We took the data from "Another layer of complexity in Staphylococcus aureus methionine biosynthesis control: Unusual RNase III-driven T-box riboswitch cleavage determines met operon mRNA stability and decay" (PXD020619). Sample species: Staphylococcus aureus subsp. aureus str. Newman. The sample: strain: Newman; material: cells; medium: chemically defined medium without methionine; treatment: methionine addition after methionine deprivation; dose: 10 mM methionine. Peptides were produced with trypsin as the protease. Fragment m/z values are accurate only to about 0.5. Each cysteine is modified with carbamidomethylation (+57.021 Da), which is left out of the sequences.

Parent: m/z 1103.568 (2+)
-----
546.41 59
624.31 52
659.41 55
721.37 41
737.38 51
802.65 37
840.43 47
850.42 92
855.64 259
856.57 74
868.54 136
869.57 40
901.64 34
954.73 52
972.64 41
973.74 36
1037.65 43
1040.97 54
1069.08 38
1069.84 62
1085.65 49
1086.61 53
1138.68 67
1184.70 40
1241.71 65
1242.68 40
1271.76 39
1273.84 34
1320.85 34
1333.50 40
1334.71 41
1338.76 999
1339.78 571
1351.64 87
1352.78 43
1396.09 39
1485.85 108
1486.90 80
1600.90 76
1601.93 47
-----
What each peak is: y6 546.41, y7 +I 659.41, y9 +PV 855.64, y10 +V 954.73, y11 +D 1069.84, y12 +D 1184.70, y13 +G 1241.71, y14 +P 1338.76, y15 +F 1485.85, y16 +D 1600.90, b6 721.37, b7 +F 868.54, b12 1351.64, y14-H2O 1320.85, b7-H2O 850.42, a7 840.43, y9 isotope 856.57, b7 isotope 869.57, y13 isotope 1242.68, y14 isotope 1339.78, b12 isotope 1352.78, y15 isotope 1486.90, y16 isotope 1601.93
Match: LLSEYDFPGDDVPVIAGSALK (confident)
PTMs: none; Calculated monoisotopic mass: 2205.1205 Da; Intensity explained: 81%; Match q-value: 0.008; Termini: one end was not made by the enzyme